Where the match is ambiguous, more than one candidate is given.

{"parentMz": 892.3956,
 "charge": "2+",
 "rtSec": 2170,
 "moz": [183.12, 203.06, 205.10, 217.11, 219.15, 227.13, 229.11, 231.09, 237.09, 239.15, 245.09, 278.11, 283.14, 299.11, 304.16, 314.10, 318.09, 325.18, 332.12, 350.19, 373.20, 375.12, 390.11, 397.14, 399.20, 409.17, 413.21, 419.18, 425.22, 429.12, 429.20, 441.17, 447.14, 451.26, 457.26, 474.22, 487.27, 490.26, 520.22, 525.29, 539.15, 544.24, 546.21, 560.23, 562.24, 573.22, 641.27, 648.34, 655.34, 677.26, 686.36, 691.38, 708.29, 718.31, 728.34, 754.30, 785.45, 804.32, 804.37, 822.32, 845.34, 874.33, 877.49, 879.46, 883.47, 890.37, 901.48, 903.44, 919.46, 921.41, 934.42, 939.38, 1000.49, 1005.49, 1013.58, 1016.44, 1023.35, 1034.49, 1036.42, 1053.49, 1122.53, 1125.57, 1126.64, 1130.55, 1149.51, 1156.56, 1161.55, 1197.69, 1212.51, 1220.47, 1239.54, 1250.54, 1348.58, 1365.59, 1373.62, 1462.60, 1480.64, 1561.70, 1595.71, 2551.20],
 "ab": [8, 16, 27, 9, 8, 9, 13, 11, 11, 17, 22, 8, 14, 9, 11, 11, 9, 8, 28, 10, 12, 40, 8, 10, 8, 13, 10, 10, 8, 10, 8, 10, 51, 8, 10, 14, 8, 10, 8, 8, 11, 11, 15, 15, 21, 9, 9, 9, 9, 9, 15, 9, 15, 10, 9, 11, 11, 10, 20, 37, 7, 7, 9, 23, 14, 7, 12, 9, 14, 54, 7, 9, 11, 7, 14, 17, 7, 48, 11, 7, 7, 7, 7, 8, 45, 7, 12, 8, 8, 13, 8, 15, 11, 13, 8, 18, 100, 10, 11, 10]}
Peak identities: 205.10: y1, 304.16: y2, 419.18: y3, 318.09: b3, 708.29: b6, 822.32: b7, 921.41: b8, 1034.49: b9, 1149.51: b10, 1365.59: b12, 1480.64: b13, 845.34: y7-H2O, 447.14: b4-H2O, 804.32: b7-H2O, 1016.44: b9-H2O, 1348.58: b12-NH3, 1462.60: b13-H2O, 1561.70: b14-H2O, 203.06: a2, 314.10: int DSE-H2O, 332.12: int DSE
Rank 1: DDSFDKNVLDSEDVW (0.99)
Mods: none
Chemical formula: C77H110N18O31
Precursor error: +10.2 ppm
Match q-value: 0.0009
Protein: Protein disulfide-isomerase A6 (PDIA6, Q15084)
Protein's organism: Homo sapiens
Neutral mass: 1782.777 Da

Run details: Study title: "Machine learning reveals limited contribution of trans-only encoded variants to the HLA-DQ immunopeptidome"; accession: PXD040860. The origin of the sample is Homo sapiens. Sample conditions: run type: fraction series; strain: IHW09063; material: HLA-homozygous B lymphoblastoid cells; medium: RPMI with 15% fetal bovine serum and sodium pyruvate; extract: HLA-DQ-bound peptides (SPVL3 antibody affinity eluate); fraction: RP-HPLC fraction 23. Digestion: none; peptides measured without protease treatment. Which instrument? TripleTOF 5600.